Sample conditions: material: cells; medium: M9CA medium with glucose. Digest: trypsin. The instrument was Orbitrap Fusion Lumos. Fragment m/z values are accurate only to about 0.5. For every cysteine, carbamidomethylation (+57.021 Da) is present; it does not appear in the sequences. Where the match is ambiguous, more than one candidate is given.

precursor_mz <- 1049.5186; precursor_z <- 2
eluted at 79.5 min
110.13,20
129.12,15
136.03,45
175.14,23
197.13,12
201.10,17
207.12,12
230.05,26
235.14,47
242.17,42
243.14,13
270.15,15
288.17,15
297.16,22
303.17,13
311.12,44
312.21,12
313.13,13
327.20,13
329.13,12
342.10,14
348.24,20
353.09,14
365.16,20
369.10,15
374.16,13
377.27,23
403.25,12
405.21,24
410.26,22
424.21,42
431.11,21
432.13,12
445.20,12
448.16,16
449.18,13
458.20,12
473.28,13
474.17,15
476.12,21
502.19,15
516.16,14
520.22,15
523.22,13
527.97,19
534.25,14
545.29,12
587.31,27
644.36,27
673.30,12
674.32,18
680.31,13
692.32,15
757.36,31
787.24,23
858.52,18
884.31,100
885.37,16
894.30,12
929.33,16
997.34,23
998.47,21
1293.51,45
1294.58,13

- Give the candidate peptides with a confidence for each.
  AGLYAESLPAQLPHLTACGE, almost certain, 99%

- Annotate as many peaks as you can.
  y8 884.31
imm Y 136.03
y12 1293.51
b3 242.17
b6-H2O 587.31
b4 405.21
y9 997.34
y7 or b8-H2O 787.24
a4 377.27
b5 476.12
y3 365.16
imm H 110.13
b7-H2O 674.32
y8 isotope 885.37
a5 448.16
b2 129.12
b7 692.32
b5-H2O 458.20

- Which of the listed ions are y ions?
  y3, y8, y9 and y12.

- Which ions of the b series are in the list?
  b2, b3, b4, b5 and b7.

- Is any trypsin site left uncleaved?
  There are none.